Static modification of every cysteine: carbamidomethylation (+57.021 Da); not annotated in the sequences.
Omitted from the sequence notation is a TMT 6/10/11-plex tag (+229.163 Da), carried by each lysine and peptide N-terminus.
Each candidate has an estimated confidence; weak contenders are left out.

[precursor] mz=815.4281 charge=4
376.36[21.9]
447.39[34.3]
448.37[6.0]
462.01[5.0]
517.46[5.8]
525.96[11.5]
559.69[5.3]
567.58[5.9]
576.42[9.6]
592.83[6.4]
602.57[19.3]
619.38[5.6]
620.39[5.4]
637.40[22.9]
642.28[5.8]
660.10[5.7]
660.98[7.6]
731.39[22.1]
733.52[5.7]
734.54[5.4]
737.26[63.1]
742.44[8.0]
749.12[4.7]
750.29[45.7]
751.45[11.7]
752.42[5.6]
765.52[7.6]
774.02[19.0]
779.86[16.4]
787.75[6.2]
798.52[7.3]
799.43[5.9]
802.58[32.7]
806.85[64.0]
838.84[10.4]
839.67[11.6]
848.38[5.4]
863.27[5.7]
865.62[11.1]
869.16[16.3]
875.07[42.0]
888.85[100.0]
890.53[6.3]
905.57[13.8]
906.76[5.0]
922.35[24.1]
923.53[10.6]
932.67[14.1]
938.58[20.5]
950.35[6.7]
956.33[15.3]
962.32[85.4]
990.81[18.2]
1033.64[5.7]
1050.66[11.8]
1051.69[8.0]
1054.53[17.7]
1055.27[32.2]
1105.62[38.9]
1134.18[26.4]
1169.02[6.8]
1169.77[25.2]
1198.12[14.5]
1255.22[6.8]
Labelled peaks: 376.36 is y1; 447.39 is y2; 637.40 is y3; 751.45 is y4; 1050.66 is y8; 525.96 is y8²⁺; 576.42 is y9²⁺; 742.44 is y12²⁺; 602.57 is b9²⁺; 765.52 is b12²⁺; 838.84 is b13²⁺; 888.85 is b14²⁺; 962.32 is b15²⁺; 990.81 is b16²⁺; 1054.53 is b17²⁺; 619.38 is y3-H2O; 733.52 is y4-H2O; 905.57 is y6-NH3; 1033.64 is y8-NH3; 865.62 is y5 or y14²⁺; 448.37 is y2 M+1; 752.42 is y4 M+1; 906.76 is y6-NH3 M+1; 1051.69 is y8 M+1
ID: AGPFGQIFRPDNFVFGQTGAGNNW(kyn)AK
Estimated confidence: 0.90
Next best: n/a
Molecular formula: C144[13C]8H222N38[15N]2O40
Monoisotopic mass: 3257.6776 Da
Mass error: +1.7 ppm
Backbone bonds with an ion: 12 of 25
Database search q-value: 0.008
Neutral mass: 3257.683 Da

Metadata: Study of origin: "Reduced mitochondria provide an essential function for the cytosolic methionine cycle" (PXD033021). organism=Paratrimastix pyriformis. The sample: material: cells; tmt channels: differential centrifugation subcellular fractions (LOPIT). Digestion: trypsin. Measured on Orbitrap Fusion (CID). Fragment m/z values are accurate only to about 0.5.